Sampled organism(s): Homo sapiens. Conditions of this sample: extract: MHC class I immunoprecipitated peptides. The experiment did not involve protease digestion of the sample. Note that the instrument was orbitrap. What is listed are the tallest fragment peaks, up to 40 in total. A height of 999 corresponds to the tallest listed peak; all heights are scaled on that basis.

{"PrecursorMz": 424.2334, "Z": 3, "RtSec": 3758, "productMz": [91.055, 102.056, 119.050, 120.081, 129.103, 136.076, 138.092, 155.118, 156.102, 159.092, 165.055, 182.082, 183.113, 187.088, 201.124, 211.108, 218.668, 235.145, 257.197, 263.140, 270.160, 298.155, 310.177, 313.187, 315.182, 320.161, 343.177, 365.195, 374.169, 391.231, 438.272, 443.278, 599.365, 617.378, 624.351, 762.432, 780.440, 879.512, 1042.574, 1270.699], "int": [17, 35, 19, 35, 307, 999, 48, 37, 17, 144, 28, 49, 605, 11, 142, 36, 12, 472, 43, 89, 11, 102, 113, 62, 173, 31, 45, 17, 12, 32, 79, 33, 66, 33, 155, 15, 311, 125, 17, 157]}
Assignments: a1 102.056, Y immonium 136.076, W immonium 159.092, y1 182.082, a2 201.124, b2-18 211.108, int(VY-28) 235.145, int(KK) 257.197, int(VY) 263.140, y2 310.177, int(WK) 315.182, int(YVG) 320.161, int(GVW) 343.177, b3-18 374.169, y3 438.272, int(WKK) 443.278, y4 624.351, y6 780.440, y7 879.512, y8 1042.574
Rank 1: EVYVGVWKKY (near certain)
Elemental formula: C63H91N13O15 | Monoisotopic mass: 1269.6758 Da | Share of listed intensity explained: 66% | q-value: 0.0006 | Taxon: Homo sapiens